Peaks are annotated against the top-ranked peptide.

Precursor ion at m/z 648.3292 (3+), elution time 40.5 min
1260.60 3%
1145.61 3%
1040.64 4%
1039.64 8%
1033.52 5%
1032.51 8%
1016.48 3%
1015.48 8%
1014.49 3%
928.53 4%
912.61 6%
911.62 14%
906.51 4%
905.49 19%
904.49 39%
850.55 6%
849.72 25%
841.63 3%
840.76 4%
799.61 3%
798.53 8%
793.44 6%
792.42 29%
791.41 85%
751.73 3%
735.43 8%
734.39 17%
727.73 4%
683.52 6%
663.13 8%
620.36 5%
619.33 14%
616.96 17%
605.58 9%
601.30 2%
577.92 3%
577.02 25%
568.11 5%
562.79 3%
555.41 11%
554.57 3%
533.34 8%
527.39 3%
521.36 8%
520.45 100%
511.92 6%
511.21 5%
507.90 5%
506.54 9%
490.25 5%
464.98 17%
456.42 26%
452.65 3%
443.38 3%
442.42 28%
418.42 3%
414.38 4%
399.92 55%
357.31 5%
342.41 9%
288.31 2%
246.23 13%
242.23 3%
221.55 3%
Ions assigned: 246.23 y2 | 342.41 b3²⁺ | 399.92 b4²⁺ | 414.38 a1 | 442.42 b1 | 443.38 b1 isotope | 456.42 b5²⁺ | 490.25 y4 | 520.45 b6²⁺ | 527.39 a2 | 555.41 b2 | 577.02 b7²⁺ | 601.30 y5-H2O | 605.58 b8²⁺ | 619.33 y5 | 620.36 y5 isotope | 663.13 b9²⁺ | 683.52 b3 | 734.39 y6 | 735.43 y6 isotope | 791.41 y7 | 792.42 y7 isotope | 798.53 b4 | 799.61 b4 isotope | 849.72 b12²⁺ | 904.49 y8 | 905.49 y8 isotope | 911.62 b5 | 912.61 b5 isotope | 1014.49 y9-H2O | 1015.48 y9-NH3 | 1016.48 y9-NH3 isotope | 1032.51 y9 | 1033.52 y9 isotope | 1039.64 b6 | 1040.64 b6 isotope | 1145.61 y10 | 1260.60 y11
Best hit: [+304.2054]-HLQDLQLGDEEDAR (99%)
PTMs: an iTRAQ 8-plex tag on the N-terminus | Calculated monoisotopic mass: 1941.9699 Da | Matched intensity: 82% | Bonds covered: 11 of 13 | Source protein: BMS1 ribosome biogenesis factor (Bms1, A0A096MJ94) | Position in protein: 25-38 | Measured neutral mass: 1941.966 Da | Residues whose order the peaks leave open: E11-D12, A13-R14

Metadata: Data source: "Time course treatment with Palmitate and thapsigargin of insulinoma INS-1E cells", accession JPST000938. Taxonomy: Rattus rattus. Proteins digested, iTRAQ 8-plex labelled, pooled, fractionated by liquid chromatography (fractions each run separately), analysed by LC-MS/MS on LTQ Orbitrap Velos. Experimental condition: material: INS-1E insulinoma cells; strain: INS-1E. The protein sample was treated with trypsin for digestion. For these measurements the instrument was LTQ Orbitrap Velos and fragmentation was done by CID. Expect fragment mass errors of up to 0.5 m/z.